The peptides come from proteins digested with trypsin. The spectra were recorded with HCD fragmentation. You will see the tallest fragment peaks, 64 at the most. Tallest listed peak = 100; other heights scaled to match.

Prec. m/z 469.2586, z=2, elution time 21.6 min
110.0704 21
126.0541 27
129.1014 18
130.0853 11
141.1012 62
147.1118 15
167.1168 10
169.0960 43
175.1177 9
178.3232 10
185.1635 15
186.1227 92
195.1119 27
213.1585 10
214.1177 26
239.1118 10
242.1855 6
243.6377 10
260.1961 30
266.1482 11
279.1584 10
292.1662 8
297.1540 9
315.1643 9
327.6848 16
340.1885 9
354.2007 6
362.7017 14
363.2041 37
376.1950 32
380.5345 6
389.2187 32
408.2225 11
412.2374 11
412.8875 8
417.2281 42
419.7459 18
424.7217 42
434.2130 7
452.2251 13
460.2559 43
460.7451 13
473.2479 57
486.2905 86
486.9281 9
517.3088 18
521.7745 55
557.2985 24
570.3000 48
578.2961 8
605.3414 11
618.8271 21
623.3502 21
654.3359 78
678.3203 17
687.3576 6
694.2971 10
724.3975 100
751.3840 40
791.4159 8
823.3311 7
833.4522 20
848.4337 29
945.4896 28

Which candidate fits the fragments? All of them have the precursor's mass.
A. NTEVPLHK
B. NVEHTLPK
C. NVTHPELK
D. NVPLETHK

Choose C, NVTHPELK. For the b and y ions, the match counts are 4 for A, 6 for B, 11 for C and 7 for D.

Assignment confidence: confident
Peak labels:
y1 147.1118
y2 260.1961
y4 486.2905
y5 623.3502
y6 724.3975
y6++ 362.7017
y7++ 412.2374
b2 214.1177
b3 315.1643
b4 452.2251
b6 678.3203
y1-H2O 129.1014
y1-NH3 130.0853
y2-H2O 242.1855
y5-H2O 605.3414
b3-H2O 297.1540
b4-H2O 434.2130
a2 186.1227
parent-H2O++ 460.2559
parent-NH3++ 460.7451
int PEL 340.1885
imm. H 110.0704